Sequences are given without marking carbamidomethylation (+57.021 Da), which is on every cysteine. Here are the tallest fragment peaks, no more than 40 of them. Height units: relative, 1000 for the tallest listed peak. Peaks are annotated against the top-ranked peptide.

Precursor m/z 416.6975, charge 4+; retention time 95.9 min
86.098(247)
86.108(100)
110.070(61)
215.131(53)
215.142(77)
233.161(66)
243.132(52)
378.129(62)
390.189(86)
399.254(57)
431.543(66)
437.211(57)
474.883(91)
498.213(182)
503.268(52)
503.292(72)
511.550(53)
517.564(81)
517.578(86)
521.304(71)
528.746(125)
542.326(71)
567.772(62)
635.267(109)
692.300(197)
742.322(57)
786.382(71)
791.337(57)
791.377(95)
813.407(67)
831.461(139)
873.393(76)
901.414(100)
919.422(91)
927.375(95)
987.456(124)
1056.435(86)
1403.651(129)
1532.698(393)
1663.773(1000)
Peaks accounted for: 86.098 immonium L/I; 110.070 immonium H; 215.142 a2+; 243.132 b2+; 431.543 y10+++; 437.211 b7++; 498.213 y3+; 517.564 y12+++; 528.746 y8++; 635.267 y4+; 692.300 y5+; 791.377 y6+; 919.422 y7+; 1403.651 y11-H2O+; 1532.698 y12-H2O+; 1663.773 prec+
ID: IEEHVHQVGHCYR
Match probability: 0.99
Modifications: only the fixed ones
Chemical formula: C71H106N24O21S
Precursor mass error: -4.6 ppm
Explained intensity: 62%
Cleavages seen: 9 of 12
Protein match: Valine--tRNA ligase (valS, Q9ZK61)
Protein positions: 338-350

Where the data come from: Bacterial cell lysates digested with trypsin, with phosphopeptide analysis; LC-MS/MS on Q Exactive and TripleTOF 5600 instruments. Conditions of this sample: organism: Helicobacter pylori. Digestion protease: trypsin.